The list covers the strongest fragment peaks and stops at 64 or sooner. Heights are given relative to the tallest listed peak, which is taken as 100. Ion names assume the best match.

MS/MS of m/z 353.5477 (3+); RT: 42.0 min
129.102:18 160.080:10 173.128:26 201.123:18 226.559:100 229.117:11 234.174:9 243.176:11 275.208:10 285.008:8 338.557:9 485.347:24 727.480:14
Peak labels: 275.21 is y2, 485.35 is y4, 243.18 is y4 2+, 727.48 is y6, 129.10 is y1-H2O
Candidate sequences:
1) MTVELPIKK - 90%
Calculated mass: 1057.6206 Da
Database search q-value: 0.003
Source protein: Trehalose synthase (ADP-glucose) (SAMN02745226_00050, A0A1M7RRU2)
Residues whose order the peaks leave open: M1-V3, E4-L5, P6-I7

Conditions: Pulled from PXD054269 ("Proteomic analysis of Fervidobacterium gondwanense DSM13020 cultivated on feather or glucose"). Sample species: Fervidobacterium gondwanense DSM 13020. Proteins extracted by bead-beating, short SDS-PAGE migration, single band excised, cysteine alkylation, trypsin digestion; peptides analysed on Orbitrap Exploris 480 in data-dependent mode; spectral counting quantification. Conditions of this sample: strain: DSM 13020; genome: CP126501. Digestion: trypsin. Instrument: Orbitrap Exploris 480.